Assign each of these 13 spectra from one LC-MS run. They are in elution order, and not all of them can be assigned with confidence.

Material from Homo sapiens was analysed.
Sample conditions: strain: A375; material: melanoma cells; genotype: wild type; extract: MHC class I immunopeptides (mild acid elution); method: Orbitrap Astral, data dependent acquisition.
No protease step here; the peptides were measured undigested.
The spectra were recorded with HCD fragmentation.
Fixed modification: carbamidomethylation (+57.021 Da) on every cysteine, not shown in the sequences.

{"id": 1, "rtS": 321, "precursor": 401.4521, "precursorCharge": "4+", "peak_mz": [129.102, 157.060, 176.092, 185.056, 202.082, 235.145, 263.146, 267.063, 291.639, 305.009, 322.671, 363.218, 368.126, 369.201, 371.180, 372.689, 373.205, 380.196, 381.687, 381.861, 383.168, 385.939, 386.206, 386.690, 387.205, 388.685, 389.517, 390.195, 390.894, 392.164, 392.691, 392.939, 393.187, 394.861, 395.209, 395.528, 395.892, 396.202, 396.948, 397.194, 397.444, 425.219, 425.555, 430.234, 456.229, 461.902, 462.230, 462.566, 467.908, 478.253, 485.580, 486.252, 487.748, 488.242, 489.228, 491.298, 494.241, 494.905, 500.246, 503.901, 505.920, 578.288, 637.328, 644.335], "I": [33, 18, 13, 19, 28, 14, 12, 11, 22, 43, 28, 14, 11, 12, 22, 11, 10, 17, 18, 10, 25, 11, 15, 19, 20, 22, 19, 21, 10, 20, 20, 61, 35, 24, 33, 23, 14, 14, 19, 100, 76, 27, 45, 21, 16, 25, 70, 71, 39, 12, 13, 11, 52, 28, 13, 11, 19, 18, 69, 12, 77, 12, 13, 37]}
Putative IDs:
  SNQNGKDSKPSSTPR [0.95]
Peak labels: 397.194 (precursor-NH3⁴⁺); 505.920 (y14³⁺); 397.444 (precursor-NH3⁴⁺ M+1); 487.748 (y9²⁺); 467.908 (y13³⁺); 644.335 (y6); 202.082 (b2); 322.671 (y6²⁺); 425.219 (y12³⁺); 430.234 (y8²⁺); 387.205 (y11³⁺); 396.948 (precursor-H2O⁴⁺); 185.056 (b2-NH3); 637.328 (y12²⁺)

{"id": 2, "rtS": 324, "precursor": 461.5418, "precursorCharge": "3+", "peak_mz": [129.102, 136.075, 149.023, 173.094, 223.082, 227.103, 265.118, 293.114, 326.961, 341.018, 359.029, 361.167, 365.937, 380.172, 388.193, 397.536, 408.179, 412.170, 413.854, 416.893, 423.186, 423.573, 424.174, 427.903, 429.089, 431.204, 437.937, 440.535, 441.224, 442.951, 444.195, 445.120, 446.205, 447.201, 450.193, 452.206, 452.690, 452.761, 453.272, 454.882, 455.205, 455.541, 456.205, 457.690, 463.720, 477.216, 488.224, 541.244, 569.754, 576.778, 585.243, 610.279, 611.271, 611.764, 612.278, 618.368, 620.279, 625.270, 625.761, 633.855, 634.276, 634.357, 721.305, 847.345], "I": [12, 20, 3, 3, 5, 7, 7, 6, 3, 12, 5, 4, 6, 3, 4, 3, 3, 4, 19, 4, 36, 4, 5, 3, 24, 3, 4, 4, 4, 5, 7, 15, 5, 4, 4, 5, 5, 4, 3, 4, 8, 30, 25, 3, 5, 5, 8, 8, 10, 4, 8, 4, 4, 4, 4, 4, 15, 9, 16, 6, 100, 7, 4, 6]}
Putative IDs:
  YEKHGNSHQGEP [0.95]
Peak labels: 634.276 (b11²⁺); 455.541 (precursor-H2O³⁺); 136.075 (immonium Y); 625.761 (b11-NH3²⁺); 569.754 (b10²⁺); 625.270 (b11-H2O²⁺); 541.244 (b9²⁺); 227.103 (y2-H2O); 265.118 (a2); 293.114 (b2); 477.216 (b8²⁺); 610.279 (y11²⁺)

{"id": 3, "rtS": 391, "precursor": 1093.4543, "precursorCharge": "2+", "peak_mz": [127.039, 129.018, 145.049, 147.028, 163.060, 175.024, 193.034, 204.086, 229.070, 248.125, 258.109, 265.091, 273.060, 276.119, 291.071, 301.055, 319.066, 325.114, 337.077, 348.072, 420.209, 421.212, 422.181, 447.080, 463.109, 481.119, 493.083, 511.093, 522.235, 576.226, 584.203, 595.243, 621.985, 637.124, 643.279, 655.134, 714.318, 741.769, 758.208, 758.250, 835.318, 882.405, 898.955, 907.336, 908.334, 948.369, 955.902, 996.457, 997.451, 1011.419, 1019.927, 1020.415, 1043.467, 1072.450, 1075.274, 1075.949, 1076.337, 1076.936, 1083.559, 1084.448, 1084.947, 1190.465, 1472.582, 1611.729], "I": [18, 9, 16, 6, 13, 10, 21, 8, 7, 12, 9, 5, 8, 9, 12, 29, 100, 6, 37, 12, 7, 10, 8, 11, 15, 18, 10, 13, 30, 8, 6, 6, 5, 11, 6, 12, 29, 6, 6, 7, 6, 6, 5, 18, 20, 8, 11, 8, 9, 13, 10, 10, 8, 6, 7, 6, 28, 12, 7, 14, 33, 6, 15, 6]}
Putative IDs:
  AENGRDAPANGNAENEENGEQ [0.90]
Peak labels: 1084.947 (precursor-NH3²⁺); 714.318 (b7); 1472.582 (y14); 1084.448 (precursor-H2O²⁺); 1011.419 (b20-H2O²⁺); 955.902 (b19²⁺); 1020.415 (b20²⁺); 276.119 (y2); 997.451 (b10 M+1); 258.109 (y2-H2O); 576.226 (y5); 996.457 (b10); 948.369 (y8); 1190.465 (y11); 882.405 (b9); 643.279 (b6)

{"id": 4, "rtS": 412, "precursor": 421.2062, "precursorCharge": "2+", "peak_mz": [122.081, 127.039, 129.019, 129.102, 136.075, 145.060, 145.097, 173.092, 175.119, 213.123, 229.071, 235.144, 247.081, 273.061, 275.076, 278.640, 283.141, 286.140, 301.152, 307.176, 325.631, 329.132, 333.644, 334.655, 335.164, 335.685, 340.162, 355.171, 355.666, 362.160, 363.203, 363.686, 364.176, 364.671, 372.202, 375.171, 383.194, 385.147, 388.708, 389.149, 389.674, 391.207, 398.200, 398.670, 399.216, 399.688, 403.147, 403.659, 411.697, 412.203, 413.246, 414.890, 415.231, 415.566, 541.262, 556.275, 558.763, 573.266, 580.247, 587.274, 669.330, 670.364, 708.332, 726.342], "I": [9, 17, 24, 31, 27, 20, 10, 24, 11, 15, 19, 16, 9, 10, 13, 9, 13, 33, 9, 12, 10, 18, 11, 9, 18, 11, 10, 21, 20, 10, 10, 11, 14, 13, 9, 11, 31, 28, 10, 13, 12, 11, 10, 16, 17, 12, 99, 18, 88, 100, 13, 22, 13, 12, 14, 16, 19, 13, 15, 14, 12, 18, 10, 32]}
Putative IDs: unknown

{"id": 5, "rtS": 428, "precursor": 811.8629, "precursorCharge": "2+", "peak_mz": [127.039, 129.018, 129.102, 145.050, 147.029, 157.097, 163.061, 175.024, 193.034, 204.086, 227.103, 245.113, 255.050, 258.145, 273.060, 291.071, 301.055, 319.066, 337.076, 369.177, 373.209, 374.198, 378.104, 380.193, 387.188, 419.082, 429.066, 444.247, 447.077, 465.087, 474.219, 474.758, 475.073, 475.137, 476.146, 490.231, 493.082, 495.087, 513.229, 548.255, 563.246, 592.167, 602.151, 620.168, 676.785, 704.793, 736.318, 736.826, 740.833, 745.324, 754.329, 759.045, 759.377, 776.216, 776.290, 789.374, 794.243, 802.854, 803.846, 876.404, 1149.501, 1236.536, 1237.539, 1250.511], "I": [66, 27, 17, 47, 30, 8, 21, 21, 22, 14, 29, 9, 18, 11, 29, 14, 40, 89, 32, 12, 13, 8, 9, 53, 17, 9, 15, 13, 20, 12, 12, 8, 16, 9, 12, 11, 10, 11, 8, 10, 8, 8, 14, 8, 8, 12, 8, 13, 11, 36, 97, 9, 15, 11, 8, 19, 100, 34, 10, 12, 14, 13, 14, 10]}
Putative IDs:
  VGTESGSESGSSNAKEP [0.99]
Peak labels: 754.329 (b16²⁺); 745.324 (b16-H2O²⁺); 802.854 (precursor-H2O²⁺); 227.103 (y2-H2O); 789.374 (y8); 129.102 (a2); 387.188 (b4); 1237.539 (y13 M+1); 1149.501 (y12); 444.247 (y4); 1236.536 (y13); 373.209 (y3); 369.177 (b4-H2O); 474.219 (b5); 876.404 (y9); 258.145 (b3); 1250.511 (b14); 245.113 (y2); 513.229 (b6-H2O); 157.097 (b2)

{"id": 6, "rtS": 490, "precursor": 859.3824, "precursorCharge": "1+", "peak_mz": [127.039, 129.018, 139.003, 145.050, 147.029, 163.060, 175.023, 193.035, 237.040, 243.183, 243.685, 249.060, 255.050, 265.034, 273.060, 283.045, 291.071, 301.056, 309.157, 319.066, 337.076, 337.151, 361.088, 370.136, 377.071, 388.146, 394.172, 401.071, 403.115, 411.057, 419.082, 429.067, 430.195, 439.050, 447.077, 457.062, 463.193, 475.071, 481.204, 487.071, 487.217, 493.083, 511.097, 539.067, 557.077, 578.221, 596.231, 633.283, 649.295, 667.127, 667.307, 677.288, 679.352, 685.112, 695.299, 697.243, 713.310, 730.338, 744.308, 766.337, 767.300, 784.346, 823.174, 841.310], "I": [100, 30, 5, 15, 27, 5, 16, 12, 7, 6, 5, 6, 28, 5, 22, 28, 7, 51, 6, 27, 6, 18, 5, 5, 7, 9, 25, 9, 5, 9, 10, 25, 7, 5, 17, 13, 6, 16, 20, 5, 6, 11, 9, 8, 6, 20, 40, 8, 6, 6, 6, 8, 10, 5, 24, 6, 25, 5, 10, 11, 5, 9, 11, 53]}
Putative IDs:
  EPGAGSDVAG [0.90]
Peak labels: 596.231 (b7-H2O); 713.310 (b8); 394.172 (b5-H2O); 695.299 (b8-H2O); 481.204 (b6-H2O); 766.337 (b9-H2O); 784.346 (b9); 633.283 (y8); 430.195 (y5-H2O); 487.217 (y6-H2O); 730.338 (y9)

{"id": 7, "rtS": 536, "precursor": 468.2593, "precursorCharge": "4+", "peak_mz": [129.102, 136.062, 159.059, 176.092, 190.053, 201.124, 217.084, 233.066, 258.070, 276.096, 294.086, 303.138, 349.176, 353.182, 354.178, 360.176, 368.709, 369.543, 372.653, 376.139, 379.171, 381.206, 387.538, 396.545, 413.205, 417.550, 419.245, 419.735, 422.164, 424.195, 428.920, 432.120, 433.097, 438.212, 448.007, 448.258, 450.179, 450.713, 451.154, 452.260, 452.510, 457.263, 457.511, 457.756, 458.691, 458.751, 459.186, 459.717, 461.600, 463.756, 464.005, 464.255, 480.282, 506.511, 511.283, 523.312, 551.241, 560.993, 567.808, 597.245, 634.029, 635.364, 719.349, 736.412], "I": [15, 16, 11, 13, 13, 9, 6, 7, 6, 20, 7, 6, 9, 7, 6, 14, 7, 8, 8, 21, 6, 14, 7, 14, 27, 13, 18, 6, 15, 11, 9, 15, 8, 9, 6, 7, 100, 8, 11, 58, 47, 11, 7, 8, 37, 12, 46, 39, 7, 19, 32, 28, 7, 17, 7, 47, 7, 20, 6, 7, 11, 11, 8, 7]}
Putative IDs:
  [Acetyl]-M[Oxidation]NKHQKPVLTGQRFK [0.55]
Peak labels: 452.260 (precursor-CH4SO⁴⁺); 452.510 (precursor-CH4SO⁴⁺ M+1); 523.312 (y9²⁺); 464.005 (precursor-NH3⁴⁺); 464.255 (precursor-NH3⁴⁺ M+1); 413.205 (b6²⁺); 560.993 (y14³⁺); 463.756 (precursor-H2O⁴⁺); 129.102 (y1-H2O); 190.053 (b1); 635.364 (y5); 551.241 (b4-H2O); 736.412 (y6); 368.709 (y6²⁺); 480.282 (y12³⁺); 567.808 (b9²⁺)

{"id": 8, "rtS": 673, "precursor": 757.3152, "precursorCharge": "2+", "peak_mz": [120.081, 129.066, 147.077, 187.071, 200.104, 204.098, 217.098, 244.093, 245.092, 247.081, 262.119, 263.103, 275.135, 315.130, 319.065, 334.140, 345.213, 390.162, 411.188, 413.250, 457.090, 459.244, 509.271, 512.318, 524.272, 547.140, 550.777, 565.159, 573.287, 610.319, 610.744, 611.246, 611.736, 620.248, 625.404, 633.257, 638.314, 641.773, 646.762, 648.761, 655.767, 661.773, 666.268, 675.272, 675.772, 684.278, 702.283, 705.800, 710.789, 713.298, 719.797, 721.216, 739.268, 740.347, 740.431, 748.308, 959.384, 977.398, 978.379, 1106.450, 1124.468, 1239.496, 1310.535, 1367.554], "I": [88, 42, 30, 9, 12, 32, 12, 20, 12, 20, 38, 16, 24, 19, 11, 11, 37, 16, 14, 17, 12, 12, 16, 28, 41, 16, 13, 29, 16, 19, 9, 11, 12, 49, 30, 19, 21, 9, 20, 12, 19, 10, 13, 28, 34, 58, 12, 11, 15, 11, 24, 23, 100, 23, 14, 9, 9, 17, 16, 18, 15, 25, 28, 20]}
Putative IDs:
  FNSDTHSSTFDAGAG [0.99]
Peak labels: 120.081 (immonium F); 684.278 (b13²⁺); 620.248 (b11²⁺); 129.066 (y2-H2O); 262.119 (b2); 675.772 (b13-NH3²⁺); 204.098 (y3); 147.077 (y2); 1310.535 (b12); 675.272 (b13-H2O²⁺); 1239.496 (b11); 275.135 (y4); 719.797 (b14²⁺); 244.093 (DAG internal); 1367.554 (b13); 646.762 (b12-H2O²⁺); 315.130 (DAGA internal); 655.767 (b12²⁺); 1106.450 (b10-H2O); 977.398 (b9); 263.103 (FD internal); 390.162 (y5); 1124.468 (b10); 710.789 (b14-H2O²⁺); 200.104 (AGA internal); 702.283 (b6); 245.092 (b2-NH3); 611.736 (b11-NH3²⁺); 611.246 (b11-H2O²⁺); 334.140 (FDA internal); 187.071 (DA internal); 748.308 (precursor-H2O²⁺); 959.384 (b9-H2O)

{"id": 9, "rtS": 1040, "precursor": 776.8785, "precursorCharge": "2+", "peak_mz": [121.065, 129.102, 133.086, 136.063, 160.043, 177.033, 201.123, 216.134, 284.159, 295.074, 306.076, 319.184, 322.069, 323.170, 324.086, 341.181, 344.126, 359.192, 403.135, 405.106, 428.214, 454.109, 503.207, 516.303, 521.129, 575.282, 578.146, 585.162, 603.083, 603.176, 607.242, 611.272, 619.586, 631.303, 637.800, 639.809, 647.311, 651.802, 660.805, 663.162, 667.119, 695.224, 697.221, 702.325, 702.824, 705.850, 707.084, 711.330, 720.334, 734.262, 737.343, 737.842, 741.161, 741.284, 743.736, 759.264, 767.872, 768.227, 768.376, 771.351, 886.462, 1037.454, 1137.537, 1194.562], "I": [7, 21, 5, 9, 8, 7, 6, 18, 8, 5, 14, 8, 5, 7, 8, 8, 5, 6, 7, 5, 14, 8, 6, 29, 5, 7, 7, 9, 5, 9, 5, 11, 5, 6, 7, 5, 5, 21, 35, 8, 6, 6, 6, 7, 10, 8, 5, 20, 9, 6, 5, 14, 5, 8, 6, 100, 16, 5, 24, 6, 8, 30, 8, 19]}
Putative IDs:
  [Acetyl]-TSKGPEEEHPSVTL [0.98]
Peak labels: 660.805 (b12²⁺); 1037.454 (b9); 516.303 (y5); 768.376 (precursor-H2O²⁺ M+1); 651.802 (b12-H2O²⁺); 711.330 (b13²⁺); 1194.562 (y11); 767.872 (precursor-H2O²⁺); 611.272 (b11²⁺); 702.824 (b13-NH3²⁺); 1137.537 (y10); 341.181 (b3-H2O); 284.159 (PSV internal); 702.325 (b13-H2O²⁺); 771.351 (b7); 359.192 (b3)

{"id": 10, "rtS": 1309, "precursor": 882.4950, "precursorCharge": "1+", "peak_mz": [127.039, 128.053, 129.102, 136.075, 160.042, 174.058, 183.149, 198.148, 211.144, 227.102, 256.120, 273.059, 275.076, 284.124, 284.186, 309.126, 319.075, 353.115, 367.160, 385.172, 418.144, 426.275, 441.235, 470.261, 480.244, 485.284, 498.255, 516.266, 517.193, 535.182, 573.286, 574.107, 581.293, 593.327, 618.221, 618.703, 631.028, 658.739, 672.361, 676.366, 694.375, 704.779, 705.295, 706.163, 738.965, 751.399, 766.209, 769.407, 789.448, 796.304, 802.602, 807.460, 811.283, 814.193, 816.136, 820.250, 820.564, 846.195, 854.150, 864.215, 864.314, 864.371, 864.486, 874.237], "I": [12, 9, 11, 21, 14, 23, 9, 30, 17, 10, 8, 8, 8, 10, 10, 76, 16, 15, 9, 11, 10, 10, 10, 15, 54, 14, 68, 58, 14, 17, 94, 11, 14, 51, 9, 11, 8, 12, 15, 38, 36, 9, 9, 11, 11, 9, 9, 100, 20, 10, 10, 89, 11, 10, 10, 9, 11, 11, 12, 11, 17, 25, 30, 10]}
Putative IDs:
  IPVGPETLG [0.98]
Peak labels: 769.407 (y8); 573.286 (y6); 807.460 (b8); 498.255 (y5-H2O); 516.266 (y5); 480.244 (PVGPE internal); 593.327 (b6); 676.366 (b7-H2O); 694.375 (b7); 864.486 (precursor-H2O); 789.448 (b8-H2O); 211.144 (b2); 672.361 (y7); 581.293 (PVGPET internal); 385.172 (GPET internal); 227.102 (PE internal); 284.124 (GPE internal); 441.235 (PETL internal); 183.149 (a2); 751.399 (y8-H2O)

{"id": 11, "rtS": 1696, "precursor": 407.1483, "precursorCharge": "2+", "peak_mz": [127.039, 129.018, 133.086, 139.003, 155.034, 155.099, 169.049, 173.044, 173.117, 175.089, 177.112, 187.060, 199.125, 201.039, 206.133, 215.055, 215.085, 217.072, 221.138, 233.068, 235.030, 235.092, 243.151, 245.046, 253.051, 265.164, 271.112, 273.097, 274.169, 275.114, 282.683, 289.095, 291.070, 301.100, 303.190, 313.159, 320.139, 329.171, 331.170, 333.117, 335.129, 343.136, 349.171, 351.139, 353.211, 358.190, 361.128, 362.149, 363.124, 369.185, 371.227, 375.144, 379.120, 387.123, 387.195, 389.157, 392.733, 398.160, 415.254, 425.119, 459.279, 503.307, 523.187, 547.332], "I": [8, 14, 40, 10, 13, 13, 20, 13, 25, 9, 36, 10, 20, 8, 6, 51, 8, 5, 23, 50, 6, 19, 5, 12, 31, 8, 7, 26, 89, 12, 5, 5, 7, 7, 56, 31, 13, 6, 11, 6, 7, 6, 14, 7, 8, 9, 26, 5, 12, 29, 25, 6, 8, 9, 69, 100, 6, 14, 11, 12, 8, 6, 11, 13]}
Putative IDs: not identified

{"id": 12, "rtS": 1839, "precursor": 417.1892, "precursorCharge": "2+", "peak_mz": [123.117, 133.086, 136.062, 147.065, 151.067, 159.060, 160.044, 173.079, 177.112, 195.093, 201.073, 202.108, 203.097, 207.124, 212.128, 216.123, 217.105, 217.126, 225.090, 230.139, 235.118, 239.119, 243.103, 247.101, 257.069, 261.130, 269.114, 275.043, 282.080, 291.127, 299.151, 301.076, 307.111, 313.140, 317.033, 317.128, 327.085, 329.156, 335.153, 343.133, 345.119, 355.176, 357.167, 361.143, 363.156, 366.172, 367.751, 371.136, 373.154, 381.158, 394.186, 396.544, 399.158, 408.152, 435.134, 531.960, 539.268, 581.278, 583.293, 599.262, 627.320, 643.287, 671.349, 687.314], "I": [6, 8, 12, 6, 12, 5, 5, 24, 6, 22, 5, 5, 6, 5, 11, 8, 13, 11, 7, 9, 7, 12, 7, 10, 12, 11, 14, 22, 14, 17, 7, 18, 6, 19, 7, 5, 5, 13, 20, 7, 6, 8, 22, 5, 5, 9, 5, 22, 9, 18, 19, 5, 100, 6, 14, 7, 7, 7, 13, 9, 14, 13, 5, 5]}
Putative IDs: unknown

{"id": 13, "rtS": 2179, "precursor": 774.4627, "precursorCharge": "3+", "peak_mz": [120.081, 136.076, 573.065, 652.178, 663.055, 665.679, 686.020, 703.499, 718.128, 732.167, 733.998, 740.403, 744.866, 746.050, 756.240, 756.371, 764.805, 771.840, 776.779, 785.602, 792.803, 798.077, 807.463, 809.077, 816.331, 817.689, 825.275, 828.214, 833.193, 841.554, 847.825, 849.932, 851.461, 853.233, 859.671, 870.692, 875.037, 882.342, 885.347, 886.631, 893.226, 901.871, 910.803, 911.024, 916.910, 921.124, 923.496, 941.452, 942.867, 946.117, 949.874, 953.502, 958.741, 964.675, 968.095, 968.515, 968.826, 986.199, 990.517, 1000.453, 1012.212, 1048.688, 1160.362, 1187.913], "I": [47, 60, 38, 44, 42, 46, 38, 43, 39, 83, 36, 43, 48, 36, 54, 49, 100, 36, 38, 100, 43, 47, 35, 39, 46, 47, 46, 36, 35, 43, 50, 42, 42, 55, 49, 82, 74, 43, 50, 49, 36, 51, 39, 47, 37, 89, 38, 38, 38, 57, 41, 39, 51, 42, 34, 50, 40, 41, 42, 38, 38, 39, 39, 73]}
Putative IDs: no confident match